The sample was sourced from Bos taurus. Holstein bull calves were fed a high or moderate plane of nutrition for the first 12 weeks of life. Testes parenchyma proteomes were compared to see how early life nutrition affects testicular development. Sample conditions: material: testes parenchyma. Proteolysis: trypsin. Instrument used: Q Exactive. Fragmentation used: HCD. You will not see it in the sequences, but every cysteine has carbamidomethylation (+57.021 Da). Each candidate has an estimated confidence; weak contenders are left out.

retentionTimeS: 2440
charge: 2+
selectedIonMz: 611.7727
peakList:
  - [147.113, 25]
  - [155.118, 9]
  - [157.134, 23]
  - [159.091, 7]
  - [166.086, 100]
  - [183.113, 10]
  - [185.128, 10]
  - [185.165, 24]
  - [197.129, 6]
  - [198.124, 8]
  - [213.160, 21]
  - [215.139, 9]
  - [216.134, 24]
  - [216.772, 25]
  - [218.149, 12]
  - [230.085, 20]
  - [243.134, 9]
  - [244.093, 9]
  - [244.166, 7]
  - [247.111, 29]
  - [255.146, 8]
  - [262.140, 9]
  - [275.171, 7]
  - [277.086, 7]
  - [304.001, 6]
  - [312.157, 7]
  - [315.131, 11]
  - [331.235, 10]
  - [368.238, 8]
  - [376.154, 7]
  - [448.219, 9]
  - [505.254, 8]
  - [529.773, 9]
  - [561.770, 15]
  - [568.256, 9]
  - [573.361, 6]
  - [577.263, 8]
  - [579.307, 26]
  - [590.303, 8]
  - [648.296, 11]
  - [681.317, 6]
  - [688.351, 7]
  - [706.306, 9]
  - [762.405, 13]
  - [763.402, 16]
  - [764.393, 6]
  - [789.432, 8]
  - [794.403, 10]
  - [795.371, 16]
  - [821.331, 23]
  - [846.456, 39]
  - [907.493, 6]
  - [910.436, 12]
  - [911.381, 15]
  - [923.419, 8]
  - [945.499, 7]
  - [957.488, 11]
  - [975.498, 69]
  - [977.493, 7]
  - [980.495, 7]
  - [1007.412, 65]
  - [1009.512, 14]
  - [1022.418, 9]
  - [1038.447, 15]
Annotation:
y(1)+ +K 147.113
y(2)+ +D 262.140
y(3)+ +W 448.219
y(4)+ +E 577.263
y(5)+ +E 706.306
y(6)+ +D 821.331
y(7)+ +W 1007.412
y(8)++ +K 568.256
b(2)+ +SK 216.134
b(2)-H2O+ 198.124
b(5)-NH3++ 315.131
imm(W) 159.091
Sequence: SKWDEEWDK
Estimated probability: 99%
Mods: none | Mass error: +0.5 ppm | Share of listed intensity explained: 21% | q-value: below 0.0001 | Source protein: Clathrin interactor 1 (CLINT1, A7Z035) | Taxon: Bos taurus | Precursor neutral mass: 1221.531 Da